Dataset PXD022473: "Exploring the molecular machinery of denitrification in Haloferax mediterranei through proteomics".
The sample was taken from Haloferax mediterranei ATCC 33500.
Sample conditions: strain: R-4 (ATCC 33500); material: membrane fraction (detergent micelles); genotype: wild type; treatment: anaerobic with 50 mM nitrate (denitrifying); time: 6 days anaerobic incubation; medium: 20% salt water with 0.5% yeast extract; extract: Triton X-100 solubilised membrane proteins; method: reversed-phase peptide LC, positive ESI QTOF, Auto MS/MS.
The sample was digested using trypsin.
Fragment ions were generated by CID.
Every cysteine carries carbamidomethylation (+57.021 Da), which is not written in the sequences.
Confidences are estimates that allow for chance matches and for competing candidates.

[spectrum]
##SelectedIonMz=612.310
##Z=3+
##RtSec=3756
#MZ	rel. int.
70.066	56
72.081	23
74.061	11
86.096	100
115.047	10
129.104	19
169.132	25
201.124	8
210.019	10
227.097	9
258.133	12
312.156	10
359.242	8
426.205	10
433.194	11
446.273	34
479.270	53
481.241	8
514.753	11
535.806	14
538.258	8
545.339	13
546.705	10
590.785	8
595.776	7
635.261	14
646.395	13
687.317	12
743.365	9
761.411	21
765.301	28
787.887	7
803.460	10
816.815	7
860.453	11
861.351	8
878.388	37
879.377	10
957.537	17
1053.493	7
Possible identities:
* DKYDENLPVDTVSAIR 0.99
Intensity explained: 68%; Backbone bonds with an ion: 8 of 15; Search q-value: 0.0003; Species: Haloferax mediterranei
Peaks accounted for: 70.066 = immonium P, 72.081 = immonium V, 74.061 = immonium T, 86.096 = immonium L/I, 201.124 = int(TV), 312.156 = int(PVD), 359.242 = y3, 446.273 = y4, 479.270 = y9 2+, 535.806 = y10 2+, 545.339 = y5, 646.395 = y6, 761.411 = y7, 765.301 = b6, 787.887 = y14-NH3 2+, 860.453 = y15 2+, 861.351 = b7-NH3, 878.388 = b7, 957.537 = y9